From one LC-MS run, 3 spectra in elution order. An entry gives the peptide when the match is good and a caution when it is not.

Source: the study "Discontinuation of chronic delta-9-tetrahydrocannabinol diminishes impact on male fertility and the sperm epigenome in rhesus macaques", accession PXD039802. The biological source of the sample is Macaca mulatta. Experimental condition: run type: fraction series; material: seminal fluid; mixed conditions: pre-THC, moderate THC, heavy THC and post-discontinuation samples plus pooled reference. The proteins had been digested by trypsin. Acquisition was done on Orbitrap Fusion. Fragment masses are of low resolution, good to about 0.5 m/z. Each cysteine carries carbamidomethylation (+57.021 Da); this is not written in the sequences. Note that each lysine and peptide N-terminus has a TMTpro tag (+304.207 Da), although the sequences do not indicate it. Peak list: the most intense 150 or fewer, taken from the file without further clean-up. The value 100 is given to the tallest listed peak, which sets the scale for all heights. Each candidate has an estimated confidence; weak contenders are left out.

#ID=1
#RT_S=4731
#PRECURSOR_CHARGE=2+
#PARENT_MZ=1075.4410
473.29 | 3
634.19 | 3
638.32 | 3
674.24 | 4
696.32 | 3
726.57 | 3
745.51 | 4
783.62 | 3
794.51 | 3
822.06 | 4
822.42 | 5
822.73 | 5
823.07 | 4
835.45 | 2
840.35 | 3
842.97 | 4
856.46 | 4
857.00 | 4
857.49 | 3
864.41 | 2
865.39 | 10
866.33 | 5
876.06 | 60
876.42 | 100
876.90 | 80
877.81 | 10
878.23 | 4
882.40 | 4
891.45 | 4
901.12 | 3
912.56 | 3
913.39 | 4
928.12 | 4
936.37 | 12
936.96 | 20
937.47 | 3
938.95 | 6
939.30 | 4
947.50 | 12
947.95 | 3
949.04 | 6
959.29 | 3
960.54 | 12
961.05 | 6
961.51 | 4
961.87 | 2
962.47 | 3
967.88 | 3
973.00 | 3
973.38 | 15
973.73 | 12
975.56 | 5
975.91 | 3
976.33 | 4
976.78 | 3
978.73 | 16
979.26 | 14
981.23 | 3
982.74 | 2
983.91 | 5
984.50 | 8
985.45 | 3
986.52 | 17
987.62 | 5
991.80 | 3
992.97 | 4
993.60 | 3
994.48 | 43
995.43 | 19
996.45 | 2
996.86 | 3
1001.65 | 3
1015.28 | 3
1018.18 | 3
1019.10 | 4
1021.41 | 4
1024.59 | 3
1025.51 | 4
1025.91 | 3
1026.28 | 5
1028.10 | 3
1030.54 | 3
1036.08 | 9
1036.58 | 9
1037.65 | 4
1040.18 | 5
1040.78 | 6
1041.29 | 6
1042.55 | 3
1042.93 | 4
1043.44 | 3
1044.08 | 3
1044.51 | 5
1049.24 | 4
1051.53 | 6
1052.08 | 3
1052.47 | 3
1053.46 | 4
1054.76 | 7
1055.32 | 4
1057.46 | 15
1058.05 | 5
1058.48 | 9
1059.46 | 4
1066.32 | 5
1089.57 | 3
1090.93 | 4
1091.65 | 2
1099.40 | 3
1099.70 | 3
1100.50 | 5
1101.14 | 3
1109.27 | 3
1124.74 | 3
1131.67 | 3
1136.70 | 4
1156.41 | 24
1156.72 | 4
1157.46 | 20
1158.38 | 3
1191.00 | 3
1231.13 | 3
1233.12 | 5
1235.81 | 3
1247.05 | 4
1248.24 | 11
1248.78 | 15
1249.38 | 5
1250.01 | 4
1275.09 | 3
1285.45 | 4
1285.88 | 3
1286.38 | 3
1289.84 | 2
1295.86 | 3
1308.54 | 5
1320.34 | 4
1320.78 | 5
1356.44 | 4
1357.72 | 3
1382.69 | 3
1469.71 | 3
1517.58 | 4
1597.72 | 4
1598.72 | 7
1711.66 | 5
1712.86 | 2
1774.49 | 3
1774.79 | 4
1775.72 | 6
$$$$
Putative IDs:
#1 AGSNCAEGPCCENCLF (90%)
Interpreted peaks: 1099.40 = y8 | 1156.41 = y9 | 1285.45 = y10 | 1356.44 = y11 | 794.51 = b5 | 865.39 = b6 | 994.48 = b7 | 1051.53 = b8 | 1308.54 = b10 | 1597.72 = b12 | 1711.66 = b13 | 866.33 = b6+i | 995.43 = b7+i | 1712.86 = b13+i

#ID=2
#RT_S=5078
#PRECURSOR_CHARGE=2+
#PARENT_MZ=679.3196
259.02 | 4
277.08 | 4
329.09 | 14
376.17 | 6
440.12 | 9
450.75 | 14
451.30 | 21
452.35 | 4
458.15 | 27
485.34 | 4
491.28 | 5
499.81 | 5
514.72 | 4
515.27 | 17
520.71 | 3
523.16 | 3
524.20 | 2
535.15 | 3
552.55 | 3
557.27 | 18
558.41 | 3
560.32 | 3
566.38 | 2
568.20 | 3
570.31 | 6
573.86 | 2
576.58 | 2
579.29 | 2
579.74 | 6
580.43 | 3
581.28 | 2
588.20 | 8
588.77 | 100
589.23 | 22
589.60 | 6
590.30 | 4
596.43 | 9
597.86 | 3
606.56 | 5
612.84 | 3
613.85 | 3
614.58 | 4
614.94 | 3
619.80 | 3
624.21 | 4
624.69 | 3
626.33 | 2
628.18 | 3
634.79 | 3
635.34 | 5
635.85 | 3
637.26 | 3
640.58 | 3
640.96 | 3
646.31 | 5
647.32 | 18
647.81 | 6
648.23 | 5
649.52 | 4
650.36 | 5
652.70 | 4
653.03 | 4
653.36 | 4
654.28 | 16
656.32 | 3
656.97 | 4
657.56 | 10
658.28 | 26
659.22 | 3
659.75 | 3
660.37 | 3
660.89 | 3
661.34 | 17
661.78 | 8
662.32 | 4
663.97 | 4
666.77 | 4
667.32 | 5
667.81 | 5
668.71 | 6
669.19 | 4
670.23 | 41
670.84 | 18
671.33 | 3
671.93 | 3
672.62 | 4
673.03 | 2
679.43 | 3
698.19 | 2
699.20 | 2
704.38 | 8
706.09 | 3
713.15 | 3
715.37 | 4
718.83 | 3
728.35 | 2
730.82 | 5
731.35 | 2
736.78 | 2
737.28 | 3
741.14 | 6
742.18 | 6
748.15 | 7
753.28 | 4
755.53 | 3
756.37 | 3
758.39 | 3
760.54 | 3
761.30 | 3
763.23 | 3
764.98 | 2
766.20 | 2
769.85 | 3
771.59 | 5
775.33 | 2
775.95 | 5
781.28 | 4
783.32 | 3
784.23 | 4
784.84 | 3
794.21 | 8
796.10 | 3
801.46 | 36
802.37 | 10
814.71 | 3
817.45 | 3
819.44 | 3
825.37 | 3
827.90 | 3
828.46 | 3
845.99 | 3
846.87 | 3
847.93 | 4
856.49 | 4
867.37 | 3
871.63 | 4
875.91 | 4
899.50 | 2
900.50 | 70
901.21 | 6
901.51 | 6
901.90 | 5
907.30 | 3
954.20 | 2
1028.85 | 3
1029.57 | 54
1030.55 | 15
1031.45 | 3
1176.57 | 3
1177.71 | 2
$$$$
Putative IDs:
#1 GEYFVEM(+15.99)Y (99%)
Interpreted peaks: 329.09 = y2 | 458.15 = y3 | 557.27 = y4 | 867.37 = y6 | 491.28 = b2 | 654.28 = b3 | 801.46 = b4 | 900.50 = b5 | 1029.57 = b6 | 1176.57 = b7 | 440.12 = y3-18 | 626.33 = a3 | 670.23 = parent-18^2 | 558.41 = y4+i | 802.37 = b4+i | 1030.55 = b6+i | 1177.71 = b7+i

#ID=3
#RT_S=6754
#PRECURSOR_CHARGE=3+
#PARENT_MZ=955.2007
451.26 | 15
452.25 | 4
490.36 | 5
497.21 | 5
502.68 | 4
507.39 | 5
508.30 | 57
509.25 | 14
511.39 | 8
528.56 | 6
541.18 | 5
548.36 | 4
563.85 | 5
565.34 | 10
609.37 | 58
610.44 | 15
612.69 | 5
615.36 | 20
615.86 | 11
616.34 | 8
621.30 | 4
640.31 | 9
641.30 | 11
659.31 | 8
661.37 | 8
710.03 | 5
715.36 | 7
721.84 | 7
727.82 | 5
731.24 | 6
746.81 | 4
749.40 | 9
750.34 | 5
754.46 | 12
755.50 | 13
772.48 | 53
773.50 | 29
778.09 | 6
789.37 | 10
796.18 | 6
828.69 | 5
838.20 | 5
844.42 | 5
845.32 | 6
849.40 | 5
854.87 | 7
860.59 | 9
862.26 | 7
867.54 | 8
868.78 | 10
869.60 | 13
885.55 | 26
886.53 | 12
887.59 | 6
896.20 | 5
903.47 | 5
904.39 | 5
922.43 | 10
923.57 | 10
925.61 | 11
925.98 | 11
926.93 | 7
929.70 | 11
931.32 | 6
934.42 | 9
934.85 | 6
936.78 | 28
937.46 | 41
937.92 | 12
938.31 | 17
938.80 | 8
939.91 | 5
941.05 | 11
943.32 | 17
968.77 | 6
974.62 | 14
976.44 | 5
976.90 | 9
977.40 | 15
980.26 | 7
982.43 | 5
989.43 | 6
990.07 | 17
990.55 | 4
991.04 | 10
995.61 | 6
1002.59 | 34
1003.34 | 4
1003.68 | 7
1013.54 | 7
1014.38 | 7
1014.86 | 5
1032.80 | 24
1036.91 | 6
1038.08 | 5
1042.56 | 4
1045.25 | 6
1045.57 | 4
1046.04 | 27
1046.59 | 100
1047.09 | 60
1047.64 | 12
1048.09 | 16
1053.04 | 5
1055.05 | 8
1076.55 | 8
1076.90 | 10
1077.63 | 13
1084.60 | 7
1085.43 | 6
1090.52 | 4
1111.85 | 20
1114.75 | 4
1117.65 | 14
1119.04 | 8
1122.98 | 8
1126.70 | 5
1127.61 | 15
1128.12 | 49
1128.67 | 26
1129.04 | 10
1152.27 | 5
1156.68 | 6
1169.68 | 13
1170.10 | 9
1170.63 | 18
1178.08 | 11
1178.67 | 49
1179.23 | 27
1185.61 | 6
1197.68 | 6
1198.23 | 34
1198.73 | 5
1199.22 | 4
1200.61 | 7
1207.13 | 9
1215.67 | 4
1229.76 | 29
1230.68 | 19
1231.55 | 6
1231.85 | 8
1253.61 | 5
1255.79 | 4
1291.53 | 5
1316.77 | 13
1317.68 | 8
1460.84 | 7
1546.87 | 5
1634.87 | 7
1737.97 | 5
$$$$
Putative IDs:
#1 TAALQNVN(+0.98)ISGSFELQLYTGK (50%)
#2 TAALQN(+0.98)VNISGSFELQLYTGK (25%)
#3 TAALQNVNISGSFELQ(+0.98)LYTGK (5%)
#4 anything else (20%)
The peaks do not settle the modification site.
Interpreted peaks (first sequence): 451.26 = y1 | 508.30 = y2 | 609.37 = y3 | 772.48 = y4 | 885.55 = y5 | 1013.54 = y6 | 1126.70 = y7 | 1255.79 = y8 | 1546.87 = y11 | 1229.76 = y20^2 | 548.36 = b3 | 661.37 = b4 | 789.37 = b5 | 903.47 = b6 | 1002.59 = b7 | 1117.65 = b8 | 659.31 = b10^2 | 1737.97 = b14 | 869.60 = b14^2 | 925.98 = b15^2 | 990.07 = b16^2 | 1046.59 = b17^2 | 1128.12 = b18^2 | 1178.67 = b19^2 | 1207.13 = b20^2 | 490.36 = y2-18 | 754.46 = y4-18 | 867.54 = y5-18 | 995.61 = y6-18 | 860.59 = b14-18^2 | 1119.04 = b18-18^2 | 1169.68 = b19-18^2 | 1198.23 = b20-18^2 | 974.62 = a7 | 452.25 = y1+i | 509.25 = y2+i | 610.44 = y3+i | 773.50 = y4+i